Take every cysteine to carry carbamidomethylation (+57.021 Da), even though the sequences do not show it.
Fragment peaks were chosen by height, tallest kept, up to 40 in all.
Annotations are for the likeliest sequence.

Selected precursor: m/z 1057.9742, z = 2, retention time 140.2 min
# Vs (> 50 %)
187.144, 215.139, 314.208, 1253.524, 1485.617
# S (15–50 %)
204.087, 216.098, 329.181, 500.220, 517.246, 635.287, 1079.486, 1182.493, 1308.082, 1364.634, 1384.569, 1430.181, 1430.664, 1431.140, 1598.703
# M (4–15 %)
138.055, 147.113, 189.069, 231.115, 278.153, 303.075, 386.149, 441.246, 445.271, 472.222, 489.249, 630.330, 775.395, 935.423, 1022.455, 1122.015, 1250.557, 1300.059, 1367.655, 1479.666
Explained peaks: 147.113 y1, 445.271 y4, 775.395 y7, 935.423 y8, 1022.455 y9, 1079.486 y10, 314.208 y3-NH3
Interpretation: MSQLITMACGSCSNENALK
Chance of being right: 80%
Observed mass: 2113.934 Da

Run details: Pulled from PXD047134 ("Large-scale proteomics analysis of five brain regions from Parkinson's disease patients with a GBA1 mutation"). The sample analysed here came from Homo sapiens. Sample details: material: brain tissue; clinical group: idiopathic Parkinson's disease. The protease here was trypsin. Precursors were fragmented using HCD; instrument: Q Exactive HF.